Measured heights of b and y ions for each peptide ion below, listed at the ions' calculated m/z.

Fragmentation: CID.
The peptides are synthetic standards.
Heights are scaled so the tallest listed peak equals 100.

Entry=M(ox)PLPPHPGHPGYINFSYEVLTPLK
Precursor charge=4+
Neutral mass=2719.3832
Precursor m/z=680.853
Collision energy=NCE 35
245.0954, 2 b2; 260.1969, 1 y2
286.1943, 1 y5++; 335.7285, 2 y6++
345.1756, 1 b6++; 357.2496, 21 y3
358.1795, 8 b3; 378.8553, 1 b11+++
393.7020, 1 b7++; 400.2498, 2 y7++
422.2127, 1 b8++; 433.2097, 2 b12+++
455.2323, 1 b4; 458.2973, 100 y4
470.9044, 3 b13+++; 481.7815, 7 y8++
490.7422, 4 b9++; 508.9187, 17 b14+++
525.2975, 3 y9++; 539.2686, 1 b10++
552.2850, 2 b5; 567.7793, 2 b11++
571.3813, 45 y5; 586.9522, 52 b16+++
598.8317, 6 y10++; 626.6647, 10 y16+++
641.3066, 13 b17+++; 645.6719, 4 y17+++
649.3110, 10 b12++; 655.8531, 3 y11++
670.4498, 30 y6; 689.3439, 3 b6
705.8530, 8 b13++; 712.3952, 2 y12++
717.3436, 2 b19+++; 723.7091, 1 y19+++
762.8745, 25 b14++; 786.3967, 1 b7
788.4109, 1 y21+++; 793.9269, 1 y13++
799.4924, 37 y7; 822.4376, 1 y14++
843.4182, 1 b8; 870.9640, 44 y15++
879.9247, 42 b16++; 939.4935, 1 y16++
962.5557, 29 y8; 980.4771, 1 b9
1025.9777, 44 b18++; 1049.5878, 8 y9
1077.5299, 1 b10; 1133.5864, 2 y20++
1134.5513, 1 b11; 1182.1128, 1 y21++
1196.6561, 2 y10; 1238.6548, 1 y22++
1297.6146, 1 b12; 1310.6991, 1 y11
1410.6987, 1 b13

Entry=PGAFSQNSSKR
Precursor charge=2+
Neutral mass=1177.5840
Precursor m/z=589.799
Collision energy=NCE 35
175.1190, 14 y1; 226.1186, 38 b3
303.2139, 3 y2; 360.1934, 1 y6++
373.1870, 15 b4; 390.2459, 7 y3
403.7094, 11 y7++; 460.2191, 13 b5
477.2436, 44 y8++; 477.2780, 44 y4
512.7621, 39 y9++; 541.2729, 79 y10++
702.3206, 13 b7; 719.3795, 37 y6
789.3526, 11 b8; 806.4115, 100 y7
876.3846, 3 b9; 953.4799, 37 y8
1004.4796, 35 b10; 1024.5171, 12 y9
1081.5385, 11 y10

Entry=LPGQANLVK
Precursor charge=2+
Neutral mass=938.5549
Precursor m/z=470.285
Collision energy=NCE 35
147.1128, 8 y1; 211.1441, 14 b2
237.1577, 1 y4++; 246.1812, 6 y2
268.1656, 2 b3; 272.6763, 1 y5++
336.7056, 1 y6++; 359.2653, 2 y3
365.2163, 3 y7++; 396.2242, 6 b4
473.3082, 3 y4; 544.3453, 26 y5
581.3042, 6 b6; 672.4039, 10 y6
694.3882, 10 b7; 729.4254, 100 y7
793.4567, 19 b8; 826.4781, 33 y8

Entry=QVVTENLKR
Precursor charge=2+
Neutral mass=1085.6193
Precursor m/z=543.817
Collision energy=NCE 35
175.1190, 16 y1; 228.1343, 20 b2
265.6741, 1 y4++; 303.2139, 7 y2
327.2027, 9 b3; 330.1954, 1 y5++
380.7192, 19 y6++; 416.2980, 7 y3
428.2504, 5 b4; 430.2534, 38 y7++
456.7611, 5 b8++; 479.7876, 11 y8++
530.3409, 25 y4; 557.2930, 2 b5
659.3835, 17 y5; 671.3359, 3 b6
760.4312, 54 y6; 784.4199, 4 b7
859.4996, 100 y7; 912.5149, 8 b8
958.5680, 6 y8

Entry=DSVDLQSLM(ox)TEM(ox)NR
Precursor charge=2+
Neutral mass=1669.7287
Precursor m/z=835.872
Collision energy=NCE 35
289.1619, 5 y2; 302.1347, 2 b3
417.1616, 9 b4; 436.1973, 17 y3
507.2232, 1 y8++; 530.2457, 20 b5
565.2399, 19 y4; 571.2524, 3 y9++
627.7945, 8 y10++; 658.3043, 20 b6
666.2875, 49 y5; 685.3079, 11 y11++
734.8422, 10 y12++; 745.3363, 12 b7
778.3582, 2 y13++; 813.3229, 59 y6
858.4203, 13 b8; 926.4070, 30 y7
1005.4557, 22 b9; 1013.4390, 100 y8
1106.5034, 10 b10; 1141.4977, 50 y9
1235.5460, 11 b11; 1254.5817, 9 y10
1369.6086, 8 y11; 1382.5814, 8 b12
1468.6770, 1 y12; 1496.6244, 5 b13

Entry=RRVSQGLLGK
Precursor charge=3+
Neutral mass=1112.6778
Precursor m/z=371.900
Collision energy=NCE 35
147.1128, 9 y1; 157.1084, 1 b2++
159.1128, 1 y3++; 204.1343, 10 y2
206.6426, 1 b3++; 215.6548, 1 y4++
244.1656, 1 y5++; 250.1586, 1 b4++
308.1949, 1 y6++; 313.2095, 2 b2
314.1879, 2 b5++; 317.2183, 5 y3
342.6986, 9 b6++; 351.7109, 3 y7++
399.2407, 39 b7++; 412.2779, 1 b3
430.3024, 1 y4; 455.7827, 71 b8++
479.2956, 1 y9++; 484.2934, 100 b9++
487.3239, 5 y5; 499.3099, 1 b4
615.3824, 1 y6; 627.3685, 1 b5
684.3900, 1 b6; 702.4145, 1 y7
797.4741, 2 b7; 801.4828, 1 y8
910.5581, 1 b8

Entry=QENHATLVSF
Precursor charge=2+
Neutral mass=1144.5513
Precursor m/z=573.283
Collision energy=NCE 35
166.0863, 9 y1; 253.1183, 70 y2
258.1085, 1 b2; 341.1512, 1 b6++
352.1867, 8 y3; 372.1514, 1 b3
397.6932, 4 b7++; 444.7323, 1 y8++
447.2274, 21 b8++; 465.2708, 4 y4
490.7434, 92 b9++; 509.2103, 4 b4
509.2536, 4 y9++; 566.3184, 3 y5
580.2474, 1 b5; 637.3555, 1 y6
681.2951, 5 b6; 774.4145, 1 y7
794.3792, 19 b7; 888.4574, 1 y8
893.4476, 100 b8; 980.4796, 19 b9
1017.5000, 1 y9

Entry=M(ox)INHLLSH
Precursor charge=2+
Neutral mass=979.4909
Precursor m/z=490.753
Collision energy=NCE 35
156.0768, 100 y1; 235.1421, 11 y4++
243.1088, 74 y2; 261.1267, 10 b2
303.6715, 4 y5++; 313.1600, 6 b5++
356.1928, 30 y3; 360.6930, 17 y6++
375.1697, 13 b3; 413.2180, 11 b7++
417.2350, 10 y7++; 469.2769, 74 y4
512.2286, 16 b4; 606.3358, 28 y5
625.3126, 27 b5; 720.3787, 42 y6
738.3967, 69 b6; 825.4287, 97 b7
833.4628, 5 y7

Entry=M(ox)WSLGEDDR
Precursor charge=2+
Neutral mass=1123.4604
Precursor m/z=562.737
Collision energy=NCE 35
175.1190, 4 y1; 290.1459, 16 y2
334.1220, 62 b2; 396.1801, 1 y7++
405.1729, 14 y3; 421.1540, 16 b3
489.2198, 5 y8++; 534.2155, 22 y4
534.2381, 22 b4; 591.2369, 82 y5
591.2595, 82 b5; 704.3210, 56 y6
720.3021, 5 b6; 791.3530, 100 y7
835.3291, 13 b7; 950.3560, 6 b8
977.4323, 22 y8

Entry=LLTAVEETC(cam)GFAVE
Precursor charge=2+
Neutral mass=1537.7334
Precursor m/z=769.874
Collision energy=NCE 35
227.1754, 2 b2; 247.1288, 12 y2
318.1660, 18 y3; 328.2231, 8 b3
399.2602, 8 b4; 465.2344, 68 y4
498.3286, 63 b5; 522.2559, 18 y5
627.3712, 57 b6; 682.2865, 69 y6
756.4138, 100 b7; 783.3342, 35 y7
857.4615, 16 b8; 912.3768, 33 y8
1017.4921, 22 b9; 1041.4193, 78 y9
1074.5135, 12 b10; 1140.4878, 3 y10
1221.5820, 70 b11; 1292.6191, 96 b12
1312.5725, 6 y12; 1391.6875, 30 b13

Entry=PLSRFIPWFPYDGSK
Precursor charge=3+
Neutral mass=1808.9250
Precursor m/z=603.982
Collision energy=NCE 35
211.1441, 1 b2; 227.6423, 1 b4++
234.1448, 1 y2; 285.1319, 1 y5++
291.1663, 5 y3; 298.1761, 1 b3
301.1765, 2 b5++; 333.6583, 25 y6++
357.7185, 13 b6++; 406.1932, 19 y4
406.2449, 19 b7++; 407.1925, 21 y7++
454.2773, 1 b4; 499.2845, 27 b8++
548.7585, 49 y9++; 569.2566, 7 y5
572.8187, 73 b9++; 621.3452, 2 b10++
666.3093, 100 y6; 678.8348, 1 y11++
714.4297, 39 b6; 756.8853, 1 y12++
760.3903, 4 b12++; 800.4014, 16 y13++
811.4825, 1 b7; 813.3777, 24 y7
832.4170, 1 b14++; 856.9434, 2 y14++
997.5618, 16 b8; 999.4570, 8 y8
1096.5098, 11 y9; 1144.6302, 11 b9
1209.5939, 1 y10

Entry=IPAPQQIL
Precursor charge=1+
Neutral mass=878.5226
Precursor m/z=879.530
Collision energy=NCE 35
282.1812, 1 b3; 373.2445, 5 y3
379.2340, 1 b4; 501.3031, 1 y4
507.2926, 10 b5; 598.3559, 100 y5
635.3511, 40 b6; 669.3930, 27 y6
748.4352, 83 b7; 766.4457, 34 y7

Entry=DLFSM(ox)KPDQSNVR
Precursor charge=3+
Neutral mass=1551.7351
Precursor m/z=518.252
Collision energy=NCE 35
175.1190, 1 y1; 229.1183, 9 b2
274.1874, 1 y2; 302.1641, 1 y5++
369.6782, 1 b6++; 376.1867, 5 b3
388.2303, 1 y3; 408.2039, 1 y7++
418.2046, 1 b7++; 463.2187, 1 b4
472.2514, 2 y8++; 475.2623, 1 y4
539.7473, 1 b9++; 545.7691, 4 y9++
583.2634, 1 b10++; 589.2852, 41 y10++
603.3209, 1 y5; 610.2542, 1 b5
640.2848, 1 b11++; 662.8193, 100 y11++
689.8190, 1 b12++; 718.3478, 1 y6
738.3491, 1 b6; 815.4006, 1 y7
950.4288, 1 b8

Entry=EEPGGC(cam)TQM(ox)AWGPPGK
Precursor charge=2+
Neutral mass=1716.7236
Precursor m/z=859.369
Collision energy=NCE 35
259.0925, 1 b2; 301.1870, 1 y3
356.1452, 1 b3; 398.2398, 5 y4
413.1667, 1 b4; 430.2102, 1 y8++
455.2613, 8 y5; 470.1881, 1 b5
494.2395, 1 y9++; 544.7633, 1 y10++
624.7786, 1 y11++; 630.2188, 1 b6
641.3406, 4 y6; 653.2894, 1 y12++
681.8001, 1 y13++; 712.3777, 2 y7
730.3265, 100 y14++; 987.4717, 1 y9
1006.3605, 1 b9; 1077.3976, 1 b10
1088.5193, 2 y10; 1248.5500, 1 y11
1263.4769, 4 b11; 1305.5714, 1 y12
1320.4983, 2 b12; 1362.5929, 1 y13
1417.5511, 1 b13; 1459.6456, 1 y14
1514.6039, 1 b14; 1571.6254, 1 b15
1588.6882, 1 y15